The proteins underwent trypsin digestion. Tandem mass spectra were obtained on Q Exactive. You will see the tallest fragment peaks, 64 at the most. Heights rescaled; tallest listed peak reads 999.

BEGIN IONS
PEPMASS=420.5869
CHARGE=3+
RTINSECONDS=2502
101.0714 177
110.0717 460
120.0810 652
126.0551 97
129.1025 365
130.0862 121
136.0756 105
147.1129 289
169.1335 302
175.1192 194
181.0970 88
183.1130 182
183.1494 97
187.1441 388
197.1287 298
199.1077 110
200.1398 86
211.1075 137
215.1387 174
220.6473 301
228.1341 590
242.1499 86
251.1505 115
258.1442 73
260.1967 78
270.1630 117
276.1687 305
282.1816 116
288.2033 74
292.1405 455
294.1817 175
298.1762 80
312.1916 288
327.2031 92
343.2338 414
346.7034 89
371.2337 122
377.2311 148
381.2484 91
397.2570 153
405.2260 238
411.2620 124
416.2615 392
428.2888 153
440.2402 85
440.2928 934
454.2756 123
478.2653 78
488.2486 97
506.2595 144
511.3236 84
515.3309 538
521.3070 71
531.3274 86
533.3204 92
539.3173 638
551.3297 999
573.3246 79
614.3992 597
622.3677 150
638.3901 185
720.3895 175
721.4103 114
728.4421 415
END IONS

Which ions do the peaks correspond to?
y1 +K: 147.1129
y2 +L: 260.1967
y3 +H: 397.2570
y4 +G: 454.2756
y5 +P: 551.3297
y5^2: 276.1687
y6 +A: 622.3677
b2 +VP: 197.1287
b3 +T: 298.1762
b4 +L: 411.2620
b5 +Q: 539.3173
b6 +V: 638.3901
y1-H2O: 129.1025
y1-NH3: 130.0862
b5-H2O: 521.3070
a2: 169.1335
a5: 511.3236
int PGH: 292.1405
int PTL-H2O: 294.1817
int PTL: 312.1916
int PGHL: 405.2260
imm Q: 101.0714
imm H: 110.0717

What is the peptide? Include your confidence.
VPTLQVAPGHLK, probability 99%

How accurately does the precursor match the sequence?
With a calculated m/z of 420.5872, the error comes to -0.7 ppm.

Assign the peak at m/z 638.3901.
The peak at m/z 638.3901 belongs to b6, i.e. the first 6 residues (VPTLQV), charge 1+.